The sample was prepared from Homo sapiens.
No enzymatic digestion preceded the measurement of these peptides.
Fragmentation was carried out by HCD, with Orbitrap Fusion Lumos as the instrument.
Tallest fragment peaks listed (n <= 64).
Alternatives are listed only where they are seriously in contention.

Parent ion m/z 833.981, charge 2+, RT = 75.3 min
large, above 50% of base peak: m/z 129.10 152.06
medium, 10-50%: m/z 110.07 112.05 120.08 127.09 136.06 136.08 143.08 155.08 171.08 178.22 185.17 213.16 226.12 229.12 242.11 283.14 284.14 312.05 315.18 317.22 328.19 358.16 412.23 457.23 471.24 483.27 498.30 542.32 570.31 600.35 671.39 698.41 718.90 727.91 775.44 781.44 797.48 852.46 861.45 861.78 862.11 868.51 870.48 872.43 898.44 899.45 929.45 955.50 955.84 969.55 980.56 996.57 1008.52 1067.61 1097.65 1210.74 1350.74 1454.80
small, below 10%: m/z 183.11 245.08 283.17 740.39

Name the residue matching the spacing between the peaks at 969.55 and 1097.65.
A difference of 128.10 is observed; it matches lysine (K), residue mass 128.09.

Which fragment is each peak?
{"317.22": "y3", "600.35": "y5", "671.39": "y6", "870.48": "y8", "969.55": "y9", "1097.65": "y10", "1210.74": "y11", "1454.80": "y13", "727.91": "y13^2", "213.16": "b2", "328.19": "b3", "457.23": "b4", "570.31": "b5", "698.41": "b6", "797.48": "b7", "868.51": "b8", "996.57": "b9", "1067.61": "b10", "1350.74": "b12", "775.44": "b14^2", "718.90": "y13-H2O^2", "185.17": "a2", "542.32": "a5", "358.16": "internal-LDE", "412.23": "internal-PWK", "471.24": "internal-LDEL", "483.27": "internal-APWK"}

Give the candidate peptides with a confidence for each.
  VLDELKVAQAPWKAV (almost certain)

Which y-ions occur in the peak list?
y3, y5, y6, y8, y9, y10, y11 and y13.